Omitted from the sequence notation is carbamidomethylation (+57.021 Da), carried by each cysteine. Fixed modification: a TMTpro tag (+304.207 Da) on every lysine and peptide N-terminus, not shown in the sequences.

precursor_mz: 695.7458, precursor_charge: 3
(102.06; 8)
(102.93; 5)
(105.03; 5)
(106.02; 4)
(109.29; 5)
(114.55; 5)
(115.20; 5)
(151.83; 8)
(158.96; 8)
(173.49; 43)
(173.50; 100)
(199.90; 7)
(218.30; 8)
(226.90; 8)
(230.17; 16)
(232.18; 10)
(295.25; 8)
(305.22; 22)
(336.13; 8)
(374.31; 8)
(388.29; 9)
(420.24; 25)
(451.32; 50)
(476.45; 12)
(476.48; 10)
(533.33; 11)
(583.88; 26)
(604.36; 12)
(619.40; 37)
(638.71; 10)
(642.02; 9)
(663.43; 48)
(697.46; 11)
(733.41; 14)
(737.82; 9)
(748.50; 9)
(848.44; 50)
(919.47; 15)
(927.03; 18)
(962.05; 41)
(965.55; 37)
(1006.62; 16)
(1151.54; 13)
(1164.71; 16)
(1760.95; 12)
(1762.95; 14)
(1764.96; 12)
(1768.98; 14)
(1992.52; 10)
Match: DLAEDAPWKK
Confidence in the match: secure, 99%
Mods: only the fixed ones
Monoisotopic mass: 2084.2088 Da
Precursor error: +3.3 ppm
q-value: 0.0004
Measured neutral mass: 2084.216 Da
Ions assigned:
(102.06; 8) [immonium E]
(102.93; 5) [none]
(105.03; 5) [none]
(106.02; 4) [none]
(109.29; 5) [none]
(114.55; 5) [none]
(115.20; 5) [none]
(151.83; 8) [none]
(158.96; 8) [none]
(173.49; 43) [none]
(173.50; 100) [none]
(199.90; 7) [none]
(218.30; 8) [none]
(226.90; 8) [none]
(230.17; 16) [none]
(232.18; 10) [none]
(295.25; 8) [none]
(305.22; 22) [whole tag]
(336.13; 8) [none]
(374.31; 8) [none]
(388.29; 9) [none]
(420.24; 25) [b1]
(451.32; 50) [y1]
(476.45; 12) [none]
(476.48; 10) [none]
(533.33; 11) [b2]
(583.88; 26) [y4^2+]
(604.36; 12) [b3]
(619.40; 37) [y5^2+]
(638.71; 10) [none]
(642.02; 9) [none]
(663.43; 48) [none]
(697.46; 11) [none]
(733.41; 14) [b4]
(737.82; 9) [none]
(748.50; 9) [none]
(848.44; 50) [b5]
(919.47; 15) [b6]
(927.03; 18) [none]
(962.05; 41) [none]
(965.55; 37) [none]
(1006.62; 16) [none]
(1151.54; 13) [none]
(1164.71; 16) [none]
(1760.95; 12) [none]
(1762.95; 14) [none]
(1764.96; 12) [none]
(1768.98; 14) [none]
(1992.52; 10) [none]

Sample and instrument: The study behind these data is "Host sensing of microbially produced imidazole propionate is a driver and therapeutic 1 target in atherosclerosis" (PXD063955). Species sampled: Mus musculus. Cells lysed in 2% SDS/TCEP buffer with protease and phosphatase inhibitors, boiled, clarified; protein digested and analysed by LC-MS/MS on an Orbitrap Fusion, likely isobaric-labelled multiplexes with peptide fractions. The protein sample was treated with trypsin for digestion. Fragmentation by HCD; spectra measured on Orbitrap Fusion.